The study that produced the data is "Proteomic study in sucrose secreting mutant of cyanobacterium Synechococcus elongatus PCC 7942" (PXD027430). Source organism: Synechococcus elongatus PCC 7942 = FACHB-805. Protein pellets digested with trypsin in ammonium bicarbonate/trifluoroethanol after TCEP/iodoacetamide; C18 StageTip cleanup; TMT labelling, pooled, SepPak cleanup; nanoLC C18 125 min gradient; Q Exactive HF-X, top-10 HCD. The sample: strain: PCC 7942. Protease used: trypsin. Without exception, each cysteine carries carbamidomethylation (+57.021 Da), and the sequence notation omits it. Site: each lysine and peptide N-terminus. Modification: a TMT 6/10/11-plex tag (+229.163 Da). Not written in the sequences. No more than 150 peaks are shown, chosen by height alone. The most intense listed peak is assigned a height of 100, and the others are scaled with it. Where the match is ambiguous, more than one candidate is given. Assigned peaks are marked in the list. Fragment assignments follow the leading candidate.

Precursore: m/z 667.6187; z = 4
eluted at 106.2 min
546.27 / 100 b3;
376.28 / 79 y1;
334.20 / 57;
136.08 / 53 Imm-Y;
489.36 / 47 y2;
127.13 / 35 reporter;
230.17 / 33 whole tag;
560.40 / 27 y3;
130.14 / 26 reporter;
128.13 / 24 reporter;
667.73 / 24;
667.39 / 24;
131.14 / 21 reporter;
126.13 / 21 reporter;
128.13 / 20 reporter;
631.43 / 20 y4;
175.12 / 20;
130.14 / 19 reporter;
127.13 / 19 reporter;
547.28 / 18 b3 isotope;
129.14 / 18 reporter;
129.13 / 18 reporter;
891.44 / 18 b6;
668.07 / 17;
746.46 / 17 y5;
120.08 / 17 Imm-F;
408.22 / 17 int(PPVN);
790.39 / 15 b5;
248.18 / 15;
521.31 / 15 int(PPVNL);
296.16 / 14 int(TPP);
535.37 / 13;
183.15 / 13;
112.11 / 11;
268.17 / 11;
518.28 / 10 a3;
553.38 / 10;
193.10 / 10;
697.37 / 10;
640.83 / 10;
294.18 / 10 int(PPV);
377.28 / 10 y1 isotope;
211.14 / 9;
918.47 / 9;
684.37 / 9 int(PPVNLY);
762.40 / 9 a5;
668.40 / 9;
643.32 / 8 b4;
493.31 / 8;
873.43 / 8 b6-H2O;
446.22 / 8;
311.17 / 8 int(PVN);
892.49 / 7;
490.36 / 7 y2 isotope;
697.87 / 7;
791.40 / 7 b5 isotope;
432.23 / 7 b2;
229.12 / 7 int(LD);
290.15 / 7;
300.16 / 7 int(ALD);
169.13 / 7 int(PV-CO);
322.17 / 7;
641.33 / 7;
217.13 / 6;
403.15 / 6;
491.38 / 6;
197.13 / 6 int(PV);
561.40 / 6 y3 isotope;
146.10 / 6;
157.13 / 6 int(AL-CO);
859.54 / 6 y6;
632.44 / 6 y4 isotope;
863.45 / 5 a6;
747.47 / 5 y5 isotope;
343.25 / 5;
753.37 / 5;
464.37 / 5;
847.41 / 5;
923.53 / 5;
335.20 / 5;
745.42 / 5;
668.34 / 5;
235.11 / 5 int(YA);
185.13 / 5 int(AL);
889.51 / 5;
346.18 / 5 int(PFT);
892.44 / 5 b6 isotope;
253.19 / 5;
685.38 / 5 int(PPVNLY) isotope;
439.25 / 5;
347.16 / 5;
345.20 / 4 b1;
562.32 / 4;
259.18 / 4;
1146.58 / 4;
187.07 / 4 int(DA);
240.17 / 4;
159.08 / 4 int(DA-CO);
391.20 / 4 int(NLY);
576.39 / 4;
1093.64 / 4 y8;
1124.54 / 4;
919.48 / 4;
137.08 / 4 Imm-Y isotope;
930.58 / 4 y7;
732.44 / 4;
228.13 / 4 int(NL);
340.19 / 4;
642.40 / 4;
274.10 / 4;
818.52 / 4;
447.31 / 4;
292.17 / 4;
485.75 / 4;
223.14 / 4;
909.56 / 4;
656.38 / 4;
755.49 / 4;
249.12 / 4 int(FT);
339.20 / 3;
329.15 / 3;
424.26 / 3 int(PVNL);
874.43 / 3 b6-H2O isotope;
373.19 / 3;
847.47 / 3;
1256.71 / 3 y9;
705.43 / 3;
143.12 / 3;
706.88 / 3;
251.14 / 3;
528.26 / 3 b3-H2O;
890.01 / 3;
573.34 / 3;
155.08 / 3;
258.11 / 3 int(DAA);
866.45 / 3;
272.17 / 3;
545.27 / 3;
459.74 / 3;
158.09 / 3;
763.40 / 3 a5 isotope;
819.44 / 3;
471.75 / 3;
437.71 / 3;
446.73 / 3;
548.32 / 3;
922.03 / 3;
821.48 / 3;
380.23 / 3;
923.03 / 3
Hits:
1) DSNPFTPPVNLYYALDAALK [near certain]
Calculated monoisotopic mass: 2666.4361 Da
Mass error: +3.6 ppm
Matched intensity: 63%
Backbone bonds with an ion: 15 of 19
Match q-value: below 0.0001
Protein: Serine--glyoxylate transaminase (Synpcc7942_0191, Q31RU6)
Location: 236-255
Protein's organism: Synechococcus elongatus
Observed mass: 2666.446 Da